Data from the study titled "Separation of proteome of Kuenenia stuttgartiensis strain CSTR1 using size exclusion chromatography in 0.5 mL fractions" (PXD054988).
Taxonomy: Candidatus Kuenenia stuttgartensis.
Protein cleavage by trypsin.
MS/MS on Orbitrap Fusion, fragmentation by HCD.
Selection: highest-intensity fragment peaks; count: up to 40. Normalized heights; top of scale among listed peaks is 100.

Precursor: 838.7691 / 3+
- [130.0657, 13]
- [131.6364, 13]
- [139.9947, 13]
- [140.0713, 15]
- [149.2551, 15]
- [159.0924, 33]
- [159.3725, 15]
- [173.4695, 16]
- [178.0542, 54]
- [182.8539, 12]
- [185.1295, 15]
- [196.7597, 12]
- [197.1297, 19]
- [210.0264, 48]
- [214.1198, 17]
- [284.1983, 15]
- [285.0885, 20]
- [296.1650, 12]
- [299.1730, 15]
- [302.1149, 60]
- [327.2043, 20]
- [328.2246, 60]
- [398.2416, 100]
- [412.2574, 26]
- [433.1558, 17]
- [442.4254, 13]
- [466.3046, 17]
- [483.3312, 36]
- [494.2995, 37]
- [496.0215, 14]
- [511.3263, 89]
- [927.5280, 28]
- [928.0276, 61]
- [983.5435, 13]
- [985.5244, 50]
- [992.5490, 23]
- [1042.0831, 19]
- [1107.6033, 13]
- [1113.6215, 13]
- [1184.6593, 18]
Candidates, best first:
* WDMVEPAFLQLAKPGLDEVVEK (confidence 0.90)
Modifications: none; Formula: C116H180N26O34S; Precursor mass error: -0.8 ppm; Explained intensity: 21%; Cleavages seen: 6 of 21; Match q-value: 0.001; Precursor neutral mass: 2513.285 Da
Annotated peaks: {"immonium W": 159.0924, "b2": 302.1149, "b3": 433.1558, "y17++": 927.5280, "y18-NH3++": 983.5435, "y9": 985.5244, "y10": 1113.6215, "y11": 1184.6593}